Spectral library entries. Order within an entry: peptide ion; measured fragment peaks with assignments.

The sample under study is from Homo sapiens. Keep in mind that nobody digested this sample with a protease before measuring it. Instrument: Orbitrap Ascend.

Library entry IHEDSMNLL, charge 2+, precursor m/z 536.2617
110.071	73	imm(H)
120.081	57	?
129.102	80	?
132.102	76	y1
136.076	80	?
149.045	54	?
201.123	442	?
233.150	169	?
245.186	75	y2
251.150	72	b2
253.093	65	?
281.051	310	?
299.061	99	?
306.156	74	?
343.152	48	?
347.651	45	?
380.193	47	b3
415.037	97	?
470.712	43	b8++
492.238	51	?
497.163	52	?
503.108	57	?
582.254	201	b5
626.205	140	?
694.293	134	?
695.288	67	b6-H2O
713.293	129	b6
716.336	119	?
725.275	303	?
771.410	55	?
799.339	56	a7
809.324	50	b7-H2O
827.336	999	b7
838.359	138	?
843.345	540	?
902.416	160	?
922.409	47	b8-H2O
923.397	61	b8-NH3
940.418	284	b8
999.468	98	?
Match probability: 99%

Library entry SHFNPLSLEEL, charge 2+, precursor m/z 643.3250
120.081	107	imm(F)
132.102	183	y1
136.076	244	?
165.055	126	?
173.128	151	int(LS-CO)
182.081	223	?
187.108	135	?
197.129	226	?
201.124	124	int(LS)
215.139	95	?
225.098	149	b2
241.082	132	int(EE-H2O)
243.134	999	y2-H2O
259.093	204	int(EE)
261.145	80	y2
293.113	344	?
330.167	89	int(SLE)
372.174	163	?
383.190	152	b7-H2O++
392.192	117	b7++
439.731	165	b8-H2O++
476.300	188	?
486.210	525	b4
513.259	92	b9++
569.259	77	b10-NH3++
583.265	112	b5
595.293	124	?
625.351	184	?
668.312	78	?
669.348	78	int(PLSLEE)
682.340	190	?
696.347	514	b6
700.352	75	?
765.370	553	b7-H2O
783.379	340	b7
878.454	408	b8-H2O
896.463	698	b8
1007.495	219	b9-H2O
1025.505	872	b9
1154.551	313	b10
Match probability: 99%

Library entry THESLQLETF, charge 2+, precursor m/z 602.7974
110.071	237	imm(H)
120.081	688	imm(F)
129.103	75	?
132.102	92	?
135.036	95	?
136.076	224	?
140.071	74	?
166.061	71	?
166.087	244	y1
185.092	94	?
187.108	294	?
201.124	127	?
213.087	69	?
215.139	91	?
223.109	66	?
232.141	72	?
235.108	72	?
239.114	168	b2
263.103	67	?
267.134	218	y2
269.107	410	?
271.102	63	?
290.165	66	?
336.195	86	?
368.157	89	b3
402.216	71	?
415.710	71	?
435.221	84	?
455.188	136	b4
466.236	134	?
480.735	70	?
537.273	73	?
550.263	76	b5-H2O
564.276	92	?
568.272	125	b5
577.277	81	?
585.303	113	?
802.422	226	?
828.420	289	?
959.460	999	?
Match probability: 99%

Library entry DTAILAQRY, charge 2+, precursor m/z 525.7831
129.102	68	?
130.065	77	?
159.077	106	?
177.087	999	?
187.108	83	?
199.072	119	b2-H2O
254.161	432	?
270.109	303	b3-H2O
276.156	50	?
288.119	52	b3
303.661	64	?
374.171	58	?
401.204	89	b4
422.231	187	?
437.703	53	?
440.241	48	?
466.241	62	y3
509.263	427	?
516.737	45	?
537.278	346	y4
606.316	52	?
649.356	152	?
650.363	588	y5
677.352	312	?
747.332	89	?
748.424	264	?
757.319	107	?
758.409	44	?
763.447	260	y6
775.329	742	?
775.466	54	?
776.422	813	?
828.394	46	?
834.481	172	y7
846.403	197	?
856.387	200	?
863.448	175	?
874.398	829	?
922.540	97	?
961.434	218	?
Match probability: 99%